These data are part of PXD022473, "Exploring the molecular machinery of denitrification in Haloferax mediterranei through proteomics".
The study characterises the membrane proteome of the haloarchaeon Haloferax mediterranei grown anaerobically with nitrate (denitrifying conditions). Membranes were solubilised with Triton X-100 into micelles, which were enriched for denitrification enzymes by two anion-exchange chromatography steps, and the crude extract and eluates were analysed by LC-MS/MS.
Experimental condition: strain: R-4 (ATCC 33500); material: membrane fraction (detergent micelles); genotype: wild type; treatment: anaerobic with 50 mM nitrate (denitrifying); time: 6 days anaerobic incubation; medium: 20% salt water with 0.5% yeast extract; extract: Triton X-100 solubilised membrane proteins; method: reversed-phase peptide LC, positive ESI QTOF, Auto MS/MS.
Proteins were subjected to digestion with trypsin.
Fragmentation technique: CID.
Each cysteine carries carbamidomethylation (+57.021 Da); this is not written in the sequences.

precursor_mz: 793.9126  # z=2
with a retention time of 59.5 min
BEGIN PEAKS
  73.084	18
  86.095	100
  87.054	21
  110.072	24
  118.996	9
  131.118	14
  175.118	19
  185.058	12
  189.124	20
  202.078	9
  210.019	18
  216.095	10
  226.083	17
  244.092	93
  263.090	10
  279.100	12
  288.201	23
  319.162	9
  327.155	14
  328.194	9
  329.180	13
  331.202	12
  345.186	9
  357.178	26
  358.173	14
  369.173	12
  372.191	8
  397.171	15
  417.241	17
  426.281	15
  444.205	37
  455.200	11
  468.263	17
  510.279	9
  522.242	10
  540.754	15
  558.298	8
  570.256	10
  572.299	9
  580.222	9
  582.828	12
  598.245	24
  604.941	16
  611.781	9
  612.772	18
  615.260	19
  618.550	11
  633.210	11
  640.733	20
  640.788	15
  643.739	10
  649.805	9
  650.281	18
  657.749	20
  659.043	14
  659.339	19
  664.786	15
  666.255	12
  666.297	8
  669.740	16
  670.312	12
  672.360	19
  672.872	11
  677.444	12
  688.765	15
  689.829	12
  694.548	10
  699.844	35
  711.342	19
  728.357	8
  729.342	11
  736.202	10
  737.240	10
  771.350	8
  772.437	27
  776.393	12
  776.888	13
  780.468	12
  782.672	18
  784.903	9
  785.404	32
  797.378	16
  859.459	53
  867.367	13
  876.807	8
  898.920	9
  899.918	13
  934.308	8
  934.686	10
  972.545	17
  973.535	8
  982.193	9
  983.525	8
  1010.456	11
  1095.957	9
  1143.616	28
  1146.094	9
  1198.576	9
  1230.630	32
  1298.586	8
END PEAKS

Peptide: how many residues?
14 residues in total.

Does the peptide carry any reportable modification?
No modification to report.

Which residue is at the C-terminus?
Arginine, R.

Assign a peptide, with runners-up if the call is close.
{"NELSGNISLNQELR": "99%"}

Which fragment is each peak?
[(175.12, "y1"), (288.20, "y2"), (417.24, "y3"), (659.34, "y5"), (772.44, "y6"), (859.46, "y7"), (972.55, "y8"), (1143.62, "y10"), (572.30, "y10^2"), (1230.63, "y11"), (672.36, "y12^2"), (244.09, "b2"), (357.18, "b3"), (444.21, "b4"), (615.26, "b6"), (728.36, "b7"), (226.08, "b2-18"), (598.25, "b6-17"), (711.34, "b7-17"), (797.38, "b8-18"), (87.05, "a1"), (216.10, "a2"), (329.18, "a3"), (784.90, "parent-18^2"), (785.40, "parent-17^2"), (86.10, "imm L/I")]

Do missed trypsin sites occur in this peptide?
Zero.